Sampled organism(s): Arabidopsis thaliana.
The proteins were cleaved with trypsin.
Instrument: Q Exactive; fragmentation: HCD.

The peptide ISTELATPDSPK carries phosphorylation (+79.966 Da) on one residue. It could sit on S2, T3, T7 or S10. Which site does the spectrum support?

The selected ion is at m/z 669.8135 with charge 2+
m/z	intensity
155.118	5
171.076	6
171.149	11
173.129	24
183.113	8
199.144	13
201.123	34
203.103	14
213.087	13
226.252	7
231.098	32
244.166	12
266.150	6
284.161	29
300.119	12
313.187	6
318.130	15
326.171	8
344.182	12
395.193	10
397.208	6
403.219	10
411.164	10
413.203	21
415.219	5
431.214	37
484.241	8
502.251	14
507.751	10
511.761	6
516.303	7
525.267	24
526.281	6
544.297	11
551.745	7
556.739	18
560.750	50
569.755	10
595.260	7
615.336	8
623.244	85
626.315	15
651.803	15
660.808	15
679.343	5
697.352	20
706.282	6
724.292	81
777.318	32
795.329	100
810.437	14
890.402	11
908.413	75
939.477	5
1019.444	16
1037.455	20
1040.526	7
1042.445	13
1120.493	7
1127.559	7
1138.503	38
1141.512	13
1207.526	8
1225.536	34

ISTELATPDS[Phospho]PK, with S10 as the site. Looking at y3 at 411.164 and y5 at 623.244, the match is with S10, not with T7. The evidence from y5 at 623.244, y6 at 724.292 and y7 at 795.329 fits S10 and not T3. y5 at 623.244, y6 at 724.292 and y7 at 795.329 can be explained by S10 but not by S2.

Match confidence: firm
Annotation:
795.329,y7
623.244,y5
724.292,y6
908.413,y8
560.750,y10-H2O^2+
1138.503,y10
431.214,b4
1225.536,y11
201.123,b2
231.098,internal-TE
777.318,y7-H2O
284.161,b3-H2O
525.267,y5-H3PO4
173.129,a2
413.203,b4-H2O
697.352,y7-H3PO4
1037.455,y9
1019.444,y9-H2O
626.315,y6-H3PO4
660.808,precursor-H2O^2+
318.130,internal-STE
810.437,y8-H3PO4
203.103,internal-TE-CO
213.087,internal-PD
344.182,internal-TEL
300.119,internal-STE-H2O
244.166,y2
544.297,b5
890.402,y8-H2O
569.755,y10^2+
403.219,a4
411.164,y3
183.113,b2-H2O
326.171,internal-TEL-H2O
1207.526,y11-H2O
615.336,b6
516.303,a5
1040.526,y10-H3PO4
1127.559,y11-H3PO4
1120.493,y10-H2O
313.187,y3-H3PO4
706.282,y6-H2O
939.477,y9-H3PO4
415.219,internal-TELA